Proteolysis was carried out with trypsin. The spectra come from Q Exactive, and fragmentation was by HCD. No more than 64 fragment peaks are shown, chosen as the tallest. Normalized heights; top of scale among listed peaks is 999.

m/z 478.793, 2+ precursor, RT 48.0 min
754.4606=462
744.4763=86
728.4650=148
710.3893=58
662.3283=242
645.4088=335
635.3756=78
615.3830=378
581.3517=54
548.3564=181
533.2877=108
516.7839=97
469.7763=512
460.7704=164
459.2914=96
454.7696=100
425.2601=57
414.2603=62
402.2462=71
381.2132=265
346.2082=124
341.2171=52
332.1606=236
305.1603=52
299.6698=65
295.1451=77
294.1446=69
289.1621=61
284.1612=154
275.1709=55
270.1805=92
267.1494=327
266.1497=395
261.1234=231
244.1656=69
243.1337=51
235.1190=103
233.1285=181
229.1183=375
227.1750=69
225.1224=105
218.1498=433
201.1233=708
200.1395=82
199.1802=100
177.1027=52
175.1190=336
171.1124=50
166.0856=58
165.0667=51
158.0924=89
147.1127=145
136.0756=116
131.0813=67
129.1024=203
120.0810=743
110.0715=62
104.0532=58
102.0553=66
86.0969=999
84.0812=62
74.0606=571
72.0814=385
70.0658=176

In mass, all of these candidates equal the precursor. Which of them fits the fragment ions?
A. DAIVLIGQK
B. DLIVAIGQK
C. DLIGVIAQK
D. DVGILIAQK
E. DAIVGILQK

Answer: C
Count the b and y ions that match: 2 for A, 5 for B, 7 for C, 4 for D and 2 for E.

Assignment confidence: 99%
Annotated peaks: y(1) (147.1127), y(2) (275.1709), y(3) (346.2082), y(4) (459.2914), y(6) (615.3830), y(7) (728.4650), b(2) (229.1183), y(1)-H2O (129.1024), b(4)-H2O (381.2132), a(2) (201.1233), int IGV (270.1805), int GVIA (341.2171), Imm-V (72.0814), Imm-K-NH3 (84.0812), Imm-L/I (86.0969)